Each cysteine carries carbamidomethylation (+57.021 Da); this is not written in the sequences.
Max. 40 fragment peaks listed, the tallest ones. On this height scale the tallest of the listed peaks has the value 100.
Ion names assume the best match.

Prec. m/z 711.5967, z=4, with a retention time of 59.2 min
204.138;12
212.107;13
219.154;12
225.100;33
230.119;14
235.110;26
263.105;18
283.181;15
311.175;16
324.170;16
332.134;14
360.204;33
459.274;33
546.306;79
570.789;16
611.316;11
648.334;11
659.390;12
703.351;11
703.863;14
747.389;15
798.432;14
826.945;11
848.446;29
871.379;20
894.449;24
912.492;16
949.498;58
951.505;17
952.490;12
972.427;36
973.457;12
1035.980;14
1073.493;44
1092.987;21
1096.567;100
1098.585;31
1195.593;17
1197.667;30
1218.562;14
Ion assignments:
360.20 y3 +GQR
459.27 y4 +V
546.31 y5 +S
659.39 y6 +L
263.11 b2 +DF
1035.98 b19++
1092.99 b20++ +N
235.11 a2
Leading candidate: DFVSALPDKLDHECAEGGENLSVGQR
Estimated confidence: 60%

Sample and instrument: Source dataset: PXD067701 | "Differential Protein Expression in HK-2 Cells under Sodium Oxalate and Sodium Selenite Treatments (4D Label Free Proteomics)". Species sampled: Homo sapiens. Sample details: strain: HK-2; material: cells; treatment: sodium oxalate. Proteolysis: trypsin. The measurements used Q Exactive as the mass spectrometer and HCD for fragmentation.